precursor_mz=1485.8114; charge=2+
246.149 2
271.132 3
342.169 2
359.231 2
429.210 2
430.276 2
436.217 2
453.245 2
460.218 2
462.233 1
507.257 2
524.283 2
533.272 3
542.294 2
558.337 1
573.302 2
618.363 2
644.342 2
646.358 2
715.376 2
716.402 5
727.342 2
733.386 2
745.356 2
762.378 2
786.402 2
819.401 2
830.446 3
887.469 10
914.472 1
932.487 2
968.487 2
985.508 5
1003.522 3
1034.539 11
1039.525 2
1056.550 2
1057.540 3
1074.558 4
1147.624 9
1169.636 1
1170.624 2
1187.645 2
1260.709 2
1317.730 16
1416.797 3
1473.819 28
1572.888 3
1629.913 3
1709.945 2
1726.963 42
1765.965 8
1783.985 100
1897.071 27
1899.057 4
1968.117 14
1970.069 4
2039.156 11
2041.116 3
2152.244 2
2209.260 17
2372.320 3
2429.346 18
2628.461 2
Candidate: GNVASIGYGLAAIGPGVGVGIIFGNGTQALAR (prob. 0.99)
Modifications: none
Formula: C133H216N38O39
Theoretical neutral mass: 2969.6087 Da
Precursor mass error: -0.1 ppm
Cleavages seen: 23 of 31
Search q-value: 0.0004
From protein: ATP synthase subunit c (atpE, A0ABY3Z047)
Position in protein: 13-44
Organism: Streptomyces rimosus
Stretches of unproven order: G1-S5, G26-T27, A29-R32
Interpreted peaks:
246.149 2 n/a
271.132 3 n/a
342.169 2 n/a
359.231 2 n/a
429.210 2 b5
430.276 2 y4
436.217 2 n/a
453.245 2 n/a
460.218 2 n/a
462.233 1 n/a
507.257 2 n/a
524.283 2 b6-H2O
533.272 3 n/a
542.294 2 b6
558.337 1 y5
573.302 2 n/a
618.363 2 n/a
644.342 2 n/a
646.358 2 n/a
715.376 2 n/a
716.402 5 y7
727.342 2 n/a
733.386 2 n/a
745.356 2 b8-NH3
762.378 2 b8
786.402 2 n/a
819.401 2 b9
830.446 3 y8
887.469 10 y9
914.472 1 b10-H2O
932.487 2 b10
968.487 2 n/a
985.508 5 b11-H2O
1003.522 3 b11
1034.539 11 y10
1039.525 2 n/a
1056.550 2 b12-H2O
1057.540 3 b12-NH3
1074.558 4 b12
1147.624 9 y11
1169.636 1 b13-H2O
1170.624 2 b13-NH3
1187.645 2 b13
1260.709 2 y12
1317.730 16 y13
1416.797 3 y14
1473.819 28 y15
1572.888 3 y16
1629.913 3 y17
1709.945 2 y18-NH3
1726.963 42 y18
1765.965 8 y19-H2O
1783.985 100 y19
1897.071 27 y20
1899.057 4 n/a
1968.117 14 y21
1970.069 4 n/a
2039.156 11 y22
2041.116 3 n/a
2152.244 2 y23
2209.260 17 y24
2372.320 3 y25
2429.346 18 y26
2628.461 2 n/a

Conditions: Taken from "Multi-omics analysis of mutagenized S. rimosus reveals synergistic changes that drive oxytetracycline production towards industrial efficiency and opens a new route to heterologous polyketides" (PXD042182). Sample from Streptomyces rimosus subsp. rimosus. Experimental condition: material: cells. Proteolytic enzyme: trypsin. The instrument in this experiment was Q Exactive HF. These are deconvoluted peaks, so an ion of higher charge, the precursor included, can appear at its 1+ m/z.